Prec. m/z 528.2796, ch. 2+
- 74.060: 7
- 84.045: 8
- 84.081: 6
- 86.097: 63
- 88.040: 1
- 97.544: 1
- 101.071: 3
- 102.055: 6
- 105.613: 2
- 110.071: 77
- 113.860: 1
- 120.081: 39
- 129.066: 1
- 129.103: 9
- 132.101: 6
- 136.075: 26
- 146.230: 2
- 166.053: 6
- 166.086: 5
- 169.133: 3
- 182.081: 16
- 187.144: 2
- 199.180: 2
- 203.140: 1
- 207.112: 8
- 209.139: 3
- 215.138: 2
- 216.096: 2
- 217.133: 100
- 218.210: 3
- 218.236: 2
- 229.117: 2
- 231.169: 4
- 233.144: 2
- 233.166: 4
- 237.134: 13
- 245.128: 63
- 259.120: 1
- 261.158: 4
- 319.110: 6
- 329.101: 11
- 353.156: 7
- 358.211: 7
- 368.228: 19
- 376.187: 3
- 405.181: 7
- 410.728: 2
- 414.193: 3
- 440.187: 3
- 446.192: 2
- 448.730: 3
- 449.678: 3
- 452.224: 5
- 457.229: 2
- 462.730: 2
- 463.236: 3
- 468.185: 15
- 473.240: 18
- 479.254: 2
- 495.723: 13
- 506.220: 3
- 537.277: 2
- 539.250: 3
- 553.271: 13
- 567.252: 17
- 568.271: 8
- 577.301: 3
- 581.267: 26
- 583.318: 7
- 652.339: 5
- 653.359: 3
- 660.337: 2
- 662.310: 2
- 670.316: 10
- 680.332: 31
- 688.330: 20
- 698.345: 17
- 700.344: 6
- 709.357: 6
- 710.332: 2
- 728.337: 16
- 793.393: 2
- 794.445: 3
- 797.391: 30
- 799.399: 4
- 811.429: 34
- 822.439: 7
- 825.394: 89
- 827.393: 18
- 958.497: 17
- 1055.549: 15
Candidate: PFIDSQHVI (0.99)
Theoretical neutral mass: 1054.5447 Da
Explained intensity: 70%
Bond coverage: 7 of 8
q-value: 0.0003
From protein: Dolichol phosphate-mannose biosynthesis regulatory protein (DPM2, O94777)
Organism: Homo sapiens
Residues the ladder does not order: S5-Q6
Fragment ions: y1 at 132.10 | y2 at 231.17 | y3 at 368.23 | y5 at 583.32 | y6 at 698.35 | y7 at 811.43 | y8 at 958.50 | b2 at 245.13 | b3 at 358.21 | b4 at 473.24 | b6 at 688.33 | b7 at 825.39 | b8^2 at 462.73 | y4-17 at 479.25 | y6-18 at 680.33 | b6-18 at 670.32 | a2 at 217.13 | a6 at 660.34 | a7 at 797.39 | p at 1055.55 | internal HV-28 at 209.14 | internal SQ at 216.10 | internal ID at 229.12 | internal FI-28 at 233.17 | internal HV at 237.13 | internal FI at 261.16 | internal SQH at 353.16 | internal FID at 376.19 | internal SQHV at 452.22 | internal DSQH at 468.19 | imm Q-17 at 84.05 | imm L/I at 86.10 | imm D at 88.04 | imm Q at 101.07 | imm H at 110.07 | imm F at 120.08

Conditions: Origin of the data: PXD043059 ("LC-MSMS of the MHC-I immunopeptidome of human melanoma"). Sample origin: Homo sapiens. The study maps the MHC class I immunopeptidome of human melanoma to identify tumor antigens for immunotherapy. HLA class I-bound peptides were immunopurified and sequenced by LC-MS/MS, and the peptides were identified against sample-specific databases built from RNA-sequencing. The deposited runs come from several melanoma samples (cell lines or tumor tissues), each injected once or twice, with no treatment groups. The peptides under study were measured in the absence of a protease digestion step. The instrument used was orbitrap.